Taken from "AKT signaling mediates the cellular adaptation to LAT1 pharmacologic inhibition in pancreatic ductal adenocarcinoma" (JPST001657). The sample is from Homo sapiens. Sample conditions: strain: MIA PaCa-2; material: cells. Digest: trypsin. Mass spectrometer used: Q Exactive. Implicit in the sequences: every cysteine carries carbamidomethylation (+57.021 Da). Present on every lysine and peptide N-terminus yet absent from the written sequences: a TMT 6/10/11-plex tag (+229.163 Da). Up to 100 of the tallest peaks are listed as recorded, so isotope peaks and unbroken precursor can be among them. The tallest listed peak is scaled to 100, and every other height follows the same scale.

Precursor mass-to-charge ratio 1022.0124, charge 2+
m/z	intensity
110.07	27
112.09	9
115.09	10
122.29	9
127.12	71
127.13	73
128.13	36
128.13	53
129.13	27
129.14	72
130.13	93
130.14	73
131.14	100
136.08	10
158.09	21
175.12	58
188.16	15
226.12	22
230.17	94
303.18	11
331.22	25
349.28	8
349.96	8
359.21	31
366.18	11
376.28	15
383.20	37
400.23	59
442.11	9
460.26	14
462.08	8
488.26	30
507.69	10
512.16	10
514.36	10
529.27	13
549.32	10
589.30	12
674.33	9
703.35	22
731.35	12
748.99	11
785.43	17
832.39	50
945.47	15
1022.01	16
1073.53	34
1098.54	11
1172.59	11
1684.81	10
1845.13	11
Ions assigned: y1 = 175.12 | y2 = 303.18 | y3 = 400.23 | y4 = 529.27 | y9 = 1098.54 | y14 = 1684.81 | b1 = 359.21 | b2 = 488.26 | b3 = 589.30 | b4 = 703.35 | b5 = 832.39 | b6 = 945.47 | b7 = 1073.53 | b8 = 1172.59 | y1-17 = 158.09 | y3-17 = 383.20 | a1 = 331.22 | a2 = 460.26 | prec^2+ = 1022.01 | PQ internal = 226.12 | imm(R-17) = 112.09 | whole tag = 230.17 | tag reporter = 127.12 | tag reporter = 127.13 | tag reporter = 128.13 | tag reporter = 128.13 | tag reporter = 129.13 | tag reporter = 129.14 | tag reporter = 130.13 | tag reporter = 130.14 | tag reporter = 131.14
Call: EETNEIQVVNEEPQR
Chance of being right: 0.99
Elemental formula: C82[13C]4H140N23[15N]O33; Calculated mass: 2042.0119 Da; Precursor mass error: -0.8 ppm; Intensity explained: 84%; Protein: Golgi membrane protein 1 (GOLM1, Q8NBJ4); Taxon: Homo sapiens; Measured neutral mass: 2042.010 Da; Order taken from the database: V9-E11